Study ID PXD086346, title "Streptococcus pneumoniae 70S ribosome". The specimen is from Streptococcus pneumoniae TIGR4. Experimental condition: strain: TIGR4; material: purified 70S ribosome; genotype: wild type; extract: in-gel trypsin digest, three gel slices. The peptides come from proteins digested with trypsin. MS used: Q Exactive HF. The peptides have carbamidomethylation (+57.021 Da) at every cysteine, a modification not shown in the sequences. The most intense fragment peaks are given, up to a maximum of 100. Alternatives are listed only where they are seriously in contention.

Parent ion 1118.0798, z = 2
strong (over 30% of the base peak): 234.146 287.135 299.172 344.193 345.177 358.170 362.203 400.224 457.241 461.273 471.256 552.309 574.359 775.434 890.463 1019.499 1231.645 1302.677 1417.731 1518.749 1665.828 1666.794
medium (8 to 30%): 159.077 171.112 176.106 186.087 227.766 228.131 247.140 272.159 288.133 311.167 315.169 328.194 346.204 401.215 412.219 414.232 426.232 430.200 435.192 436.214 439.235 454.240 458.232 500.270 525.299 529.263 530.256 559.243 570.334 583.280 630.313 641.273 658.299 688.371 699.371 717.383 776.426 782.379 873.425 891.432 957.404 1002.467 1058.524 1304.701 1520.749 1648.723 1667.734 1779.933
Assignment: VATGQLFTDALVEDSNIVQSK
Conf.: very high
Molecular formula: C97H159N25O35; Monoisotopic mass: 2234.1430 Da; From protein: Ribosome hibernation promoting factor (yfiA, A0A0H2US65); Organism: Streptococcus pneumoniae; Measured neutral mass: 2234.145 Da; Stretches of unproven order: V1-A2, G4-Q5, L11-V12, S15-N16, S20-K21
Assignments:
| m/z | ion |
|---|---|
| 159.077 | internal TG |
| 171.112 | b2 |
| 186.087 | internal GQ |
| 234.146 | y2 |
| 272.159 | b3 |
| 287.135 | internal TGQ |
| 299.172 | internal GQL |
| 311.167 | b4-H2O |
| 344.193 | y3-H2O |
| 345.177 | y3-NH3 |
| 358.170 | internal ATGQ |
| 362.203 | y3 |
| 414.232 | internal SNIV |
| 439.235 | b5-H2O |
| 457.241 | b5 |
| 461.273 | y4 |
| 552.309 | b6-H2O |
| 570.334 | b6 |
| 574.359 | y5 |
| 699.371 | b7-H2O |
| 717.383 | b7 |
| 775.434 | y7 |
| 873.425 | y8-NH3 |
| 890.463 | y8 |
| 1002.467 | y9-NH3 |
| 1019.499 | y9 |
| 1231.645 | y11 |
| 1302.677 | y12 |
| 1417.731 | y13 |
| 1518.749 | y14 |
| 1665.828 | y15 |